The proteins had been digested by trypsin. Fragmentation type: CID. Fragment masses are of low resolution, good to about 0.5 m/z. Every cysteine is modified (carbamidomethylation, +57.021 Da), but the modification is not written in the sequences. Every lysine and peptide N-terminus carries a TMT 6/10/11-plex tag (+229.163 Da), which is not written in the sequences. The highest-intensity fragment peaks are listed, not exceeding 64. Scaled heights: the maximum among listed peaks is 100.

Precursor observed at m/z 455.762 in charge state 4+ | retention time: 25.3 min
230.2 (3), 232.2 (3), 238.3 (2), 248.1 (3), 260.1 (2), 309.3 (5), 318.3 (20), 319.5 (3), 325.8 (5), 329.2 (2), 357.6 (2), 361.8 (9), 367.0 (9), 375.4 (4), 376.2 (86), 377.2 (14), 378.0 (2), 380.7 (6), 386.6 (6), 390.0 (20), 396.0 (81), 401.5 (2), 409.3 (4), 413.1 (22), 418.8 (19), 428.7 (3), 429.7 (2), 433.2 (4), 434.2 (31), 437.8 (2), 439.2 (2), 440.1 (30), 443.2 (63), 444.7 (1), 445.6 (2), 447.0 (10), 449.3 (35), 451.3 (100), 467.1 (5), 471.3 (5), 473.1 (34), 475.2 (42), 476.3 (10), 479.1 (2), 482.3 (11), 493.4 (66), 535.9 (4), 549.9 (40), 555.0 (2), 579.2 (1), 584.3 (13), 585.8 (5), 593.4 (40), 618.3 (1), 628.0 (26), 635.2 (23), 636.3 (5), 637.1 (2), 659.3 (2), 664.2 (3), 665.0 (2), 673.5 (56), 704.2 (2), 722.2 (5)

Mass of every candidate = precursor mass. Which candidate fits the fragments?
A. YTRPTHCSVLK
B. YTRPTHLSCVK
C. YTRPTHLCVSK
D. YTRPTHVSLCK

Answer: B
Per candidate, the matched b and y ions number 10 for A, 20 for B, 14 for C and 12 for D.

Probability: 99%
Annotation: {"318.3": "y3++", "361.8": "y4++", "367.0": "b7+++", "376.2": "y1", "377.2": "y1 isotope", "396.0": "b8+++", "449.3": "b9+++", "451.3": "precursor-H2O++++", "475.2": "y2", "476.3": "y2 isotope", "482.3": "b10+++", "493.4": "b6++", "549.9": "b7++", "584.3": "b8-H2O++", "585.8": "y8++", "593.4": "b8++", "635.2": "y3", "636.3": "y3 isotope", "673.5": "b9++", "722.2": "y4"}